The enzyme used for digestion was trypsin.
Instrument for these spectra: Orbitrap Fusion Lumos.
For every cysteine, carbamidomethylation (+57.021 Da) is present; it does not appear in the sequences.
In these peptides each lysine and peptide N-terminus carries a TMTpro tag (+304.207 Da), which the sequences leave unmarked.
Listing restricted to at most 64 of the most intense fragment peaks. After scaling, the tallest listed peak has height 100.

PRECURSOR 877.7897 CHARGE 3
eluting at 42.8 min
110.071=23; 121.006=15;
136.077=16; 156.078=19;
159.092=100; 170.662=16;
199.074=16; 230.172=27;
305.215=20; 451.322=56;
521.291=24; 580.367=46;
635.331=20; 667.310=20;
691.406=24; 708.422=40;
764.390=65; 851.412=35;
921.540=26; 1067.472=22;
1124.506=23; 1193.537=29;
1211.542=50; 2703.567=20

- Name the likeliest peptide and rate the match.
  TDNESSEGSWVTLNVQEK
Match confidence: 0.99

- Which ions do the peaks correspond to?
  451.322 is y1, 580.367 is y2, 708.422 is y3, 921.540 is y5, 521.291 is b2, 635.331 is b3, 851.412 is b5, 1067.472 is b7, 1124.506 is b8, 1211.542 is b9, 691.406 is y3-NH3, 1193.537 is b9-H2O, 159.092 is imm. W, 305.215 is intact tag

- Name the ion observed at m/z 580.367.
  The annotation at m/z 580.367 is y2, which stands for the last 2 residues (EK), charge 1+.

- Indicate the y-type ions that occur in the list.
  y1, y2, y3 and y5.

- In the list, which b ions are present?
  b2, b3, b5, b7, b8 and b9.

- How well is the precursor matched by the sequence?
  The calculated m/z is 877.7846, so the error is +5.8 ppm.